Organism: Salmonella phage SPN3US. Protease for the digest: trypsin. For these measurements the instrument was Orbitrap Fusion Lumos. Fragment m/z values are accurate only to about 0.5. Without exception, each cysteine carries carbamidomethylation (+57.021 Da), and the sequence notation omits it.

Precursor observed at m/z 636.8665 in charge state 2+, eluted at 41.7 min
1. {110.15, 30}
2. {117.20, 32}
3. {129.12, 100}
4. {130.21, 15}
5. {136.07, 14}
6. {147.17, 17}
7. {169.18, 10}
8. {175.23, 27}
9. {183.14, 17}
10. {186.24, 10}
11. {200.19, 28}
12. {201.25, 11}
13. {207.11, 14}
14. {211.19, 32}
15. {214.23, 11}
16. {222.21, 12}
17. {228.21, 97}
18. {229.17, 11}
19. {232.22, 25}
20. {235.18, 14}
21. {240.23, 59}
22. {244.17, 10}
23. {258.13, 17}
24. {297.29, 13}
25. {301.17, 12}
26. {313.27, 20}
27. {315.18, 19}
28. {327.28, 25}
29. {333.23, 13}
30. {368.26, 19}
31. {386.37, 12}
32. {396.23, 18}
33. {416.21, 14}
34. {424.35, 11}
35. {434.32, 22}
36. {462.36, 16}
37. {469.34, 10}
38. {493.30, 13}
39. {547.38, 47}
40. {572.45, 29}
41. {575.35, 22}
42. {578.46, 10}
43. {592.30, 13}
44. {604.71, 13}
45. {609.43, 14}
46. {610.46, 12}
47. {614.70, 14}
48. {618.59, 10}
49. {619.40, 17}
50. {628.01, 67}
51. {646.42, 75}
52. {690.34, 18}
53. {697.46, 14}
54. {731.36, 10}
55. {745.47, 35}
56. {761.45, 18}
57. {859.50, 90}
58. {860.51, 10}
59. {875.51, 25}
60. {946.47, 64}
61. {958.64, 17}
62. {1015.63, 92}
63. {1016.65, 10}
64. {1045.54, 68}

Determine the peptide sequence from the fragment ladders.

The precursor m/z of 636.8665 at charge 2+ translates to a neutral mass of 1271.718 Da.

From the C-terminus, the y series, with water plus one proton (19.018) as its origin:
y1 175.23: +156.21 = R
y2 232.22: +56.99 = G
y3 333.23: +101.01 = T
y4 434.32: +101.09 = T
y5 547.38: +113.06 = L/I
y6 646.42: +99.04 = V
y7 745.47: +99.05 = V
y8 859.50: +114.03 = N
y9 958.64: +99.14 = V
y10 1015.63: +56.99 = G
Subtract the last y ion from the whole peptide (MH+): 257.10 = possibly A + W, or C(+57.02) + P, or E + K/Q, or R + T (order not shown)

From a start of one proton (1.007), the b ions read from the N-terminal end:
b2 258.13: +257.12 = possibly A + W, or C(+57.02) + P, or E + K/Q, or R + T (order not shown)
b3 315.18: +57.05 = G

From these steps alone: [257.12 Da]GVNVVLTTGR. I and L are not distinguished.

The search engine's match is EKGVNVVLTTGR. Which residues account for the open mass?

257.12: EK, 257.138 by calculation
Peptide mass: 1271.720 Da (calculated).

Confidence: high, 99%
Fragment ions: 175.23 (y1) | 214.23 (y2-H2O) | 232.22 (y2) | 240.23 (b2-H2O) | 258.13 (b2) | 315.18 (b3) | 333.23 (y3) | 396.23 (b4-H2O) | 434.32 (y4) | 547.38 (y5) | 572.45 (y11^2) | 609.43 (b6-H2O) | 628.01 (prec-H2O^2) | 646.42 (y6) | 745.47 (y7) | 859.50 (y8) | 860.51 (y8 M+1) | 958.64 (y9) | 1015.63 (y10) | 1016.65 (y10 M+1)